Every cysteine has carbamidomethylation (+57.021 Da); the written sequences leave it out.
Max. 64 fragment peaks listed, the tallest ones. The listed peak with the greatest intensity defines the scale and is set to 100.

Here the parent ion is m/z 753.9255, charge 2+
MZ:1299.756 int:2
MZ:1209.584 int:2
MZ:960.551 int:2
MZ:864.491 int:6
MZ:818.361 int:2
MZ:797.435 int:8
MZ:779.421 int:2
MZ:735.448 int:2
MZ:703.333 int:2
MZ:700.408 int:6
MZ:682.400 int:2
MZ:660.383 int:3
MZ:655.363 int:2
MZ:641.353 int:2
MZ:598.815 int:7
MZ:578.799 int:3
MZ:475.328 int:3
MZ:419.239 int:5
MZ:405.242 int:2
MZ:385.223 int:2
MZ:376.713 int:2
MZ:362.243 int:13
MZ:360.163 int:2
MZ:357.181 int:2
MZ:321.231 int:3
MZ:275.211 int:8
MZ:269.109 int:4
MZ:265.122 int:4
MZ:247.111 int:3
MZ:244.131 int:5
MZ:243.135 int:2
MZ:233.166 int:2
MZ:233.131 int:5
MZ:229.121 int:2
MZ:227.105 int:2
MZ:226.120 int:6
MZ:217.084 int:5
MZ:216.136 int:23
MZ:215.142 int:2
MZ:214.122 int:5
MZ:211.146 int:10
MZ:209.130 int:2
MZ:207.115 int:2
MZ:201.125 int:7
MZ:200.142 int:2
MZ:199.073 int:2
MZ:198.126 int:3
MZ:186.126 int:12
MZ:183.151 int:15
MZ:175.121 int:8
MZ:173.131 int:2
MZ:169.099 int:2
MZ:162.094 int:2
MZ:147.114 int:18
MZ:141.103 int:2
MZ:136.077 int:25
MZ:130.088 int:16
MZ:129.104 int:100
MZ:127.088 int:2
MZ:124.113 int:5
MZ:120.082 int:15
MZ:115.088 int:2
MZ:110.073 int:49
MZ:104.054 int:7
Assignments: nothing assigned
Possible sequences: no reliable match
Precursor neutral mass: 1505.836 Da

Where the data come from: Taxonomy: Borreliella burgdorferi. Conditions of this sample: strain: B31; time: stationary phase; method: Q Exactive.